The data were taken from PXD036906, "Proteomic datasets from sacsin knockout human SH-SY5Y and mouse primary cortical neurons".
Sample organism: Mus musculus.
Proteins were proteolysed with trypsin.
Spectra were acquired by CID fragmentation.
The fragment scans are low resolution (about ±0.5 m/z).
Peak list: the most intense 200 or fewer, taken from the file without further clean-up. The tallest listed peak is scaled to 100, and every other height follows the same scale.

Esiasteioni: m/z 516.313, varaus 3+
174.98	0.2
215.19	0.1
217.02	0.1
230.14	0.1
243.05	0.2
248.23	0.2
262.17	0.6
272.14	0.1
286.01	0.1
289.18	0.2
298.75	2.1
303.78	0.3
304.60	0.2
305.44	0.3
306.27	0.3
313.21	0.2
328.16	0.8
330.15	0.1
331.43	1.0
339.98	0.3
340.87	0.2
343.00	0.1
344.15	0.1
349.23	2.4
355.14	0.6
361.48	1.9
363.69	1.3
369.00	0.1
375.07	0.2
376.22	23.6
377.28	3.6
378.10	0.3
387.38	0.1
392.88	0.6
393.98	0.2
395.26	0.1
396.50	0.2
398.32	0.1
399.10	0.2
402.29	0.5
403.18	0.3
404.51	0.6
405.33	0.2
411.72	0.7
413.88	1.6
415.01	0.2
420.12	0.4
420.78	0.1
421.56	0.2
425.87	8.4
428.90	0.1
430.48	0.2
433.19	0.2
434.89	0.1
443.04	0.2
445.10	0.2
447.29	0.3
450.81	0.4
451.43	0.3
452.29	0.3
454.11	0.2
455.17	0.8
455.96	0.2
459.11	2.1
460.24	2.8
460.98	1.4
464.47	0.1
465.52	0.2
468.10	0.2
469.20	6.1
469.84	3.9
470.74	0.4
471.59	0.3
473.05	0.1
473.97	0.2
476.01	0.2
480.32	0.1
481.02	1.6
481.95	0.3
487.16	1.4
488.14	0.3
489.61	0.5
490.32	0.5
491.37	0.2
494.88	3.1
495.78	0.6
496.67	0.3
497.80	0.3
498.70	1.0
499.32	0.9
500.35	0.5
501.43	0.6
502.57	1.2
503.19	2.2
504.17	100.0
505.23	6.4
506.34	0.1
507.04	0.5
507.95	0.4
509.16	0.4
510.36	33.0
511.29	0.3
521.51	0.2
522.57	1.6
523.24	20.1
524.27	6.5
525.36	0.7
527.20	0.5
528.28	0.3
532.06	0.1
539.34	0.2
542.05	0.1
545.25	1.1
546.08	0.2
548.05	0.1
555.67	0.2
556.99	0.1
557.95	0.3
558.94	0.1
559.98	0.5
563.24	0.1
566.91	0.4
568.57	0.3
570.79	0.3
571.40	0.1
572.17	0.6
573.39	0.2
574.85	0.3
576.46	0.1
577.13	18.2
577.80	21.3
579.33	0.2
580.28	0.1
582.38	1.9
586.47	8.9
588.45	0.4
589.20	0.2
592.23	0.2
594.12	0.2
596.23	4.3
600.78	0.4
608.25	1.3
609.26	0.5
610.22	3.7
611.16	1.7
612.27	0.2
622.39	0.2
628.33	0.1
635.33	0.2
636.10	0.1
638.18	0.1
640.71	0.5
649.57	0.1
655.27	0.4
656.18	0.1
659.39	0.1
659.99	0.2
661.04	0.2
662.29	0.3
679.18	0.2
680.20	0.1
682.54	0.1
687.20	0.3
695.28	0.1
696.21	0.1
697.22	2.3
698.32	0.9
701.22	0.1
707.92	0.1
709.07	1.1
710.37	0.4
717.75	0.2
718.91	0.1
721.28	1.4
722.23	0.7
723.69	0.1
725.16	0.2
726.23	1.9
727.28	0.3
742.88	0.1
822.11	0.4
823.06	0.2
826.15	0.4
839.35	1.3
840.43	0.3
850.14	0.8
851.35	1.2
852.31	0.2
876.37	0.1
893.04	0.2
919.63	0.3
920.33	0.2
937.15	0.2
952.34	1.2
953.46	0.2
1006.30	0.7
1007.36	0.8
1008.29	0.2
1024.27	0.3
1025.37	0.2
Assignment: (tmt)-PAPILESSFK(tmt)
Confidence: 0.99
Other possibilities: none
Formula: C67[13C]8H121N13[15N]2O19
Theoretical neutral mass: 1545.9172 Da
Explained intensity: 68%
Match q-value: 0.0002
Source protein: AP-3 complex subunit beta-2 (Ap3b2, Q9JME5)
Organism: Mus musculus
Order not shown by the fragments: P1-E6
What each peak is:
m/z 504.17: b8-H2O++
m/z 510.36: precursor-H2O+++
m/z 376.22: y1
m/z 523.24: y2
m/z 577.13: b9-H2O++
m/z 586.47: b9++
m/z 425.87: b6++
m/z 524.27: y2 isotope
m/z 469.20: b7++
m/z 610.22: y3
m/z 377.28: y1 isotope
m/z 460.24: b7-H2O++
m/z 349.23: y4++
m/z 697.22: y4
m/z 611.16: y3 isotope
m/z 698.32: y4 isotope